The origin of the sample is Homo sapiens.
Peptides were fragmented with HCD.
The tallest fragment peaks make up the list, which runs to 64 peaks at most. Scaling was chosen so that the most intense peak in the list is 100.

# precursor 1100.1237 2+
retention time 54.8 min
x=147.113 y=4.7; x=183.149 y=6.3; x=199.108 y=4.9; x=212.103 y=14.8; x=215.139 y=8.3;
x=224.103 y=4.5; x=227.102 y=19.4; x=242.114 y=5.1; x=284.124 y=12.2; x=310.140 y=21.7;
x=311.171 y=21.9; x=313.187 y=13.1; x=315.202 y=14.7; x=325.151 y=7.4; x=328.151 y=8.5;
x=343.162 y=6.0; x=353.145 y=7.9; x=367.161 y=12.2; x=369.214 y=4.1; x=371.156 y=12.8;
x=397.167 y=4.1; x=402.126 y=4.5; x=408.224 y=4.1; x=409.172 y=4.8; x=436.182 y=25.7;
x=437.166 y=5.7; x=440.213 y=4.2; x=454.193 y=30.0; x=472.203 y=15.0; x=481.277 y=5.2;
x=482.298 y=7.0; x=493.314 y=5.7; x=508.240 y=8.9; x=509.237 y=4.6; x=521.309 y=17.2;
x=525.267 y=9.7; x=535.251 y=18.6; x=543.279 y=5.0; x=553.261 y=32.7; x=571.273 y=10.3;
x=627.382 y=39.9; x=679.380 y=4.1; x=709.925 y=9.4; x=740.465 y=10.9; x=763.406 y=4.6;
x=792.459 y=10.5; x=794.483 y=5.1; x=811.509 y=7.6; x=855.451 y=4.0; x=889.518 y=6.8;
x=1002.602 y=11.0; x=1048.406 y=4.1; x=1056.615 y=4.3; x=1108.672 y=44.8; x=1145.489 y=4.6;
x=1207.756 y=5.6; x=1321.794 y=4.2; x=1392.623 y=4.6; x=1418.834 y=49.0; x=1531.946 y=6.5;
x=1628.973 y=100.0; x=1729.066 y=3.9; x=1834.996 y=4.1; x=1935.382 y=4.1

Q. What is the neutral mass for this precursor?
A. Applying (m/z − 1.00728) × 2 yields 2198.233 Da.

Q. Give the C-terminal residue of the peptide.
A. Lysine, K.

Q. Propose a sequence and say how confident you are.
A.
1. SGPETVPLPNVPSIALPSKPAK (prob. 99%)

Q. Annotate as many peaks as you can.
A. 147.113 y1+; 199.108 int. PE-CO; 212.103 int. PN; 224.103 b3-H2O+; 227.102 int. PE; 242.114 b3+; 284.124 int. GPE; 310.140 int. PET-H2O; 311.171 int. PNV; 313.187 int. PSK; 315.202 y3+; 328.151 int. PET; 343.162 a4+; 353.145 b4-H2O+; 369.214 int. PSIA; 371.156 b4+; 408.224 int. PNVP; 454.193 b5-H2O+; 472.203 b5+; 481.277 int. PSKPA; 482.298 int. PSIAL; 521.309 int. PLPNV; 543.279 a6+; 553.261 b6-H2O+; 571.273 b6+; 627.382 y6+; 709.925 y14++; 740.465 y7+; 763.406 b8-H2O+; 794.483 y8-NH3+; 811.509 y8+; 1056.615 y21++; 1108.672 y11+; 1321.794 y13+; 1418.834 y14+; 1628.973 y16+

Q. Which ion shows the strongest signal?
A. You are looking at y16+ at m/z 1628.973, which corresponds to the last 16 residues (PLPNVPSIALPSKPAK), charge 1+.